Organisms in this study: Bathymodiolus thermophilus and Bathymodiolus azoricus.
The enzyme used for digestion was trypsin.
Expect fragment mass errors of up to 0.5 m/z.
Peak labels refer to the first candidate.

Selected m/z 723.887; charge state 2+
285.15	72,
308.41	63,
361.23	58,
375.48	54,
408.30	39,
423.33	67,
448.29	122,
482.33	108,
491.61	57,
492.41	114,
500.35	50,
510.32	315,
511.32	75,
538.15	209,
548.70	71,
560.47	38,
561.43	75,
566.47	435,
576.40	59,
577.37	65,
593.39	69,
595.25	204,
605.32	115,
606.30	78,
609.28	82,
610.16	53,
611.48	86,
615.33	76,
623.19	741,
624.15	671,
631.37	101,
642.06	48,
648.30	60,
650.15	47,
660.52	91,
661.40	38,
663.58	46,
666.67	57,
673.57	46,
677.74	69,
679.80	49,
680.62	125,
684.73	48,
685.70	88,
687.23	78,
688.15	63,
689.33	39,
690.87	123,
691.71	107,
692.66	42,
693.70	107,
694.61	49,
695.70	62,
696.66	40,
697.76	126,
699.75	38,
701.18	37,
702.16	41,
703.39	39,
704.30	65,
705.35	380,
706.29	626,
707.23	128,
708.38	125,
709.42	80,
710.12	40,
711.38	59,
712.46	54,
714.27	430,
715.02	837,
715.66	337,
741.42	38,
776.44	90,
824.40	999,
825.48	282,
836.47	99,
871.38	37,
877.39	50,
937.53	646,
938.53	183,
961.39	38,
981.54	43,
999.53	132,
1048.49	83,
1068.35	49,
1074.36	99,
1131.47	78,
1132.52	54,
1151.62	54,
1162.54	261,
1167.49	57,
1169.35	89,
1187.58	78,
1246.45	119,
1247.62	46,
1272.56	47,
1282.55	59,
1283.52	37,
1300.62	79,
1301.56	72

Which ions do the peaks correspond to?
361.23 is y3, 448.29 is y4, 611.48 is y5, 824.40 is y7, 937.53 is y8, 566.47 is y10++, 680.62 is y12++, 510.32 is b5, 623.19 is b6, 836.47 is b8, 999.53 is b9, 1187.58 is b11, 1300.62 is b12, 593.39 is y5-H2O, 605.32 is b6-H2O, 704.30 is b7-H2O, 981.54 is b9-H2O, 1282.55 is b12-H2O, 482.33 is a5, 715.02 is prec-H2O++, 511.32 is b5 isotope, 825.48 is y7 isotope, 938.53 is y8 isotope, 1283.52 is b12-H2O isotope, 1301.56 is b12 isotope

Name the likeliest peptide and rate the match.
SLDGHIVNYSTLK (prob. 0.99)

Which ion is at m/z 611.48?
It is y5 at m/z 611.48: the last 5 residues (YSTLK), charge 1+.

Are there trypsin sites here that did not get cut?
Zero.

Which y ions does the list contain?
y3, y4, y5, y7, y8, y10 and y12.